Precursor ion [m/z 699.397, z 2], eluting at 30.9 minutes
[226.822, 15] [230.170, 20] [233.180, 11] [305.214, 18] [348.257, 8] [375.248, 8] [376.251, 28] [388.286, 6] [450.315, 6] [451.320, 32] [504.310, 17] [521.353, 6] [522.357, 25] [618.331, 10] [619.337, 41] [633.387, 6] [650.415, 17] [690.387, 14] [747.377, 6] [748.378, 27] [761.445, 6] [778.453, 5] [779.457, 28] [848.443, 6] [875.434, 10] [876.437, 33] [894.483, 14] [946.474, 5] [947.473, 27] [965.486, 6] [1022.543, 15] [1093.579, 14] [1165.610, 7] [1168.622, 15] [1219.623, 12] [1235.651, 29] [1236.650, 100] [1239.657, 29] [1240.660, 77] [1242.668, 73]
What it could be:
* [TMTpro]-AQDEQAK[TMTpro] - very high, 99%
Modified residues: a TMTpro tag on the N-terminus and a TMTpro tag on K7
Chemical formula: C47[13C]14H102N12[15N]4O20
Cleavages seen: 6 of 6
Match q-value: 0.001
Source protein: Uncharacterized protein (Bd2697, Q6MJS2)
Protein's organism: Bdellovibrio bacteriovorus
Peak labels: tag ion (305.21); a1 (348.26); b1 (376.25); y1 (451.32); b2 (504.31); y2 (522.36); b3 (619.34); y3-NH3 (633.39); y3 (650.42); p-H2O++ (690.39); b4 (748.38); y4-H2O (761.45); y4 (779.46); a5 (848.44); b5 (876.44); y5 (894.48); b6 (947.47); y6 (1022.54)

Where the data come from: Organism(s): Bdellovibrio bacteriovorus HD100. Sample conditions: strain: HD100 and K-12 MG1655; material: cell pellet; genotype: wild type; medium: Ca/HEPES buffer. Digestion: trypsin. Spectra from Orbitrap Fusion Lumos.